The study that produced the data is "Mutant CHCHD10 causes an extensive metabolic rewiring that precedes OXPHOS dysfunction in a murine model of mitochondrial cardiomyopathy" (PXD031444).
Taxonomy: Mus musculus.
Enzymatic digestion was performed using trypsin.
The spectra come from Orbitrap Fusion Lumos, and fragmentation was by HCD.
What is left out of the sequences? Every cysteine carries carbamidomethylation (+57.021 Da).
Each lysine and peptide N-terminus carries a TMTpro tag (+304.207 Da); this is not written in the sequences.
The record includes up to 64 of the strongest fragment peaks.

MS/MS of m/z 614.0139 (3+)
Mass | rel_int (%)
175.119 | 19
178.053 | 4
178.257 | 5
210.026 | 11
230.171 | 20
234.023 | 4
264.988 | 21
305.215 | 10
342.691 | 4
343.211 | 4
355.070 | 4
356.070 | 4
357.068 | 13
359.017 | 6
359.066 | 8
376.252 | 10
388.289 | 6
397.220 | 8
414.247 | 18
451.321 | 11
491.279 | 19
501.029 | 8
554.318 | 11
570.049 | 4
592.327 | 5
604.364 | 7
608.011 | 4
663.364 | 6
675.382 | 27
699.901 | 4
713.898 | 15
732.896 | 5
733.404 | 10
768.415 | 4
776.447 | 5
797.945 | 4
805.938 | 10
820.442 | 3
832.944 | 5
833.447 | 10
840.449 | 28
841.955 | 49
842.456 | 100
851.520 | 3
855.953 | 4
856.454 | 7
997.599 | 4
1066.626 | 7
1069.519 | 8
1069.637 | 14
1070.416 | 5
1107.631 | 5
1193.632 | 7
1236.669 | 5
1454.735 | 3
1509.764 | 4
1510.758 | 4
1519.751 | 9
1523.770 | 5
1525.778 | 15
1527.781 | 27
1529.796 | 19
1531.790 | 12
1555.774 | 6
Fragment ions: 175.12 [y1], 414.25 [y4], 1107.63 [y7], 554.32 [y7²⁺], 1236.67 [y8], 675.38 [y9²⁺], 732.90 [y10²⁺], 376.25 [b1], 491.28 [b2], 604.36 [b3], 733.40 [b4], 713.90 [b7²⁺], 797.95 [b9²⁺], 397.22 [y4-NH3], 608.01 [parent-H2O³⁺], 305.22 [cleaved tag]
Suggested sequence: ADLECTKPAAR
Confidence: 0.99
Other contenders: none in contention
Chemical formula: C66[13C]14H136N18[15N]4O24S
Monoisotopic mass: 1839.0170 Da
Precursor error: +1.6 ppm
Matched intensity: 25%
Bond coverage: 7 of 10
Neutral mass: 1839.020 Da